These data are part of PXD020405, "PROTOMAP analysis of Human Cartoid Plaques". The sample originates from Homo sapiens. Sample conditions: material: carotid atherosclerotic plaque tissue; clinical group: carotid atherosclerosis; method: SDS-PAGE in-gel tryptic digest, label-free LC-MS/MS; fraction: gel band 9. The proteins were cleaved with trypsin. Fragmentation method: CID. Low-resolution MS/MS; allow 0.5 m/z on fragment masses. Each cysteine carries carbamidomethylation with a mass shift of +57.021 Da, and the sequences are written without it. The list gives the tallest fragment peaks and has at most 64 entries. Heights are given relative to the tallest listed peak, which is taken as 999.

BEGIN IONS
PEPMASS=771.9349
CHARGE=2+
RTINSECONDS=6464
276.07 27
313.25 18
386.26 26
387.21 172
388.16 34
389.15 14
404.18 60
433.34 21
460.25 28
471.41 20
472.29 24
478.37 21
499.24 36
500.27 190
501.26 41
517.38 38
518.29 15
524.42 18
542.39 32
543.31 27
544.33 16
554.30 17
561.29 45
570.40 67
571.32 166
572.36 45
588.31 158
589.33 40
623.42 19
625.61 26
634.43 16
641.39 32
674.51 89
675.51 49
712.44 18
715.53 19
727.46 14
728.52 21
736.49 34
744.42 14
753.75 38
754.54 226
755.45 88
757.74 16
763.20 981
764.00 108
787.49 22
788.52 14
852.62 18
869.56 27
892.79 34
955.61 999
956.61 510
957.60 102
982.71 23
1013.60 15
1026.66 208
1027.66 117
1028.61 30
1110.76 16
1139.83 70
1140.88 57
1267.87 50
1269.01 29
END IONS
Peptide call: QFQLAPAILQGQTK 0.99
Modifications: none
Share of listed intensity explained: 78%
Cleavages seen: 8 of 13
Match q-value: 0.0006
Protein: CDK5 regulatory subunit-associated protein 3 (CDK5RAP3, Q96JB5)
Position in protein: 382-395
Fragment assignments: b(2) 276.07, b(3)-H2O 386.26, b(3)-NH3 387.21, b(3)-NH3 isotope 388.16, b(3) 404.18, y(4) 433.34, y(9) 2+ 478.37, b(4)-H2O 499.24, b(4)-NH3 500.27, b(4)-NH3 isotope 501.26, b(4) 517.38, b(4) isotope 518.29, y(5) 561.29, b(5)-NH3 571.32, b(5)-NH3 isotope 572.36, b(5) 588.31, b(5) isotope 589.33, y(6) 674.51, y(6) isotope 675.51, a(7) 728.52, prec-H2O 2+ 763.20, y(7) 787.49, y(7) isotope 788.52, b(8) 869.56, y(9) 955.61, y(9) isotope 956.61, b(9) 982.71, y(10) 1026.66, y(10) isotope 1027.66, y(11) 1139.83, y(11) isotope 1140.88